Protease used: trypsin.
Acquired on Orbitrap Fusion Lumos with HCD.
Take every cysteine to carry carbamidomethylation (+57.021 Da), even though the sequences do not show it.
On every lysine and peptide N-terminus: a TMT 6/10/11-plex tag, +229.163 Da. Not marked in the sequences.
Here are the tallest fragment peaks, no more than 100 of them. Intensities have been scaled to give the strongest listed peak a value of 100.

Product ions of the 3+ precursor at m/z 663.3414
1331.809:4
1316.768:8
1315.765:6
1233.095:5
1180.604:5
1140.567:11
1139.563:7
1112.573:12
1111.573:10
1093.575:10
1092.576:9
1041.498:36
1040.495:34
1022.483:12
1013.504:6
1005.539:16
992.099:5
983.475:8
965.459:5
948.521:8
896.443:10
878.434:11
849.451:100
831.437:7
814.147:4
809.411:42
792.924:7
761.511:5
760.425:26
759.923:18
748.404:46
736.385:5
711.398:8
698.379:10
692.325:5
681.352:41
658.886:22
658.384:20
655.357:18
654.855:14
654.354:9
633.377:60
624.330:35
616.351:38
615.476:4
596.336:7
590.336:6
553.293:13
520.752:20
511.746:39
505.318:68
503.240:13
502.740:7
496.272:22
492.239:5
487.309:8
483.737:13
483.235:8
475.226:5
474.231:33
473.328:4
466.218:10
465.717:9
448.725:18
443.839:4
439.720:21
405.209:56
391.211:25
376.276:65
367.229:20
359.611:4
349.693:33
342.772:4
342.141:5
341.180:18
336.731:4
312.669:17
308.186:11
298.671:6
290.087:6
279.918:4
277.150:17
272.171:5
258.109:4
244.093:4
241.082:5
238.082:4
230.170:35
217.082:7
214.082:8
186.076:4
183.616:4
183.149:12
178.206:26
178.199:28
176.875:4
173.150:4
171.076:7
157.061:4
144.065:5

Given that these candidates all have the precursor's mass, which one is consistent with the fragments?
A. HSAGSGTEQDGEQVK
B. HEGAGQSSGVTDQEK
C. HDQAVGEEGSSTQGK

HEGAGQSSGVTDQEK, option B. b and y ion matches: 2 for A, 25 for B and 5 for C.

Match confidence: 0.99
Assignments: 376.276 (y1); 505.318 (y2); 633.377 (y3); 748.404 (y4); 849.451 (y5); 948.521 (y6); 1005.539 (y7); 1092.576 (y8); 367.229 (b1); 496.272 (b2); 553.293 (b3); 277.150 (b3^2); 624.330 (b4); 312.669 (b4^2); 681.352 (b5); 341.180 (b5^2); 809.411 (b6); 405.209 (b6^2); 896.443 (b7); 448.725 (b7^2); 983.475 (b8); 492.239 (b8^2); 1040.495 (b9); 520.752 (b9^2); 1139.563 (b10); 487.309 (y2-18); 616.351 (y3-17); 308.186 (y3-18^2); 831.437 (y5-18); 878.434 (b7-18); 439.720 (b7-18^2); 965.459 (b8-18); 483.235 (b8-18^2); 1022.483 (b9-18); 511.746 (b9-18^2); 596.336 (a4); 1111.573 (a10); 217.082 (int TD); 244.093 (int DQ); 258.109 (int QE); 230.170 (cleaved tag); 1041.498 (b9 13C); 1093.575 (y8 13C); 1112.573 (a10 13C)